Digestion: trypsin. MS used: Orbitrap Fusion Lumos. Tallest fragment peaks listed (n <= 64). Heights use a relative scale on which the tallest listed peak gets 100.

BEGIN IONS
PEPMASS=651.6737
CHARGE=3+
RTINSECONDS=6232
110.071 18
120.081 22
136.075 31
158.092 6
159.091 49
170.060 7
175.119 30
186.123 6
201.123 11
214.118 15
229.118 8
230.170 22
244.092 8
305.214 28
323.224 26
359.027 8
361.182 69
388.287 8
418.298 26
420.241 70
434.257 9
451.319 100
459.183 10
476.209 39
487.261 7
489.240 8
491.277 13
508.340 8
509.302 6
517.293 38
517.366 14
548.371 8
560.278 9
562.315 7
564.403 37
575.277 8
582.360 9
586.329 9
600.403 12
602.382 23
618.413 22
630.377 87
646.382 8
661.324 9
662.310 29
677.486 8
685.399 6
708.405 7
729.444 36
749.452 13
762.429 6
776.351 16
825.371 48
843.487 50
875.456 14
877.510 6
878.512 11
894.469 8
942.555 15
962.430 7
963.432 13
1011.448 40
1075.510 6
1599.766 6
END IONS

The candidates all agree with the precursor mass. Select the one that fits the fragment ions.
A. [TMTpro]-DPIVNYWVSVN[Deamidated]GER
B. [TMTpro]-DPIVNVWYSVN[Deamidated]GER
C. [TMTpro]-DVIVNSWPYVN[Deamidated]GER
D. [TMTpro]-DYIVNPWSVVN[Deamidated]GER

It is B, [TMTpro]-DPIVNVWYSVN[Deamidated]GER.

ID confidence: 0.99
Fragment matches: {"630.377": "b3", "420.241": "b1", "361.182": "y3", "843.487": "b5", "159.091": "Imm-W", "825.371": "y7", "1011.448": "y8", "476.209": "y4", "517.293": "b2", "729.444": "b4", "136.075": "Imm-Y", "175.119": "y1", "662.310": "y6", "305.214": "intact tag", "602.382": "a3", "214.118": "internal VN", "942.555": "b6", "459.183": "y4-NH3", "575.277": "y5", "158.092": "y1-NH3", "186.123": "internal VN-CO"}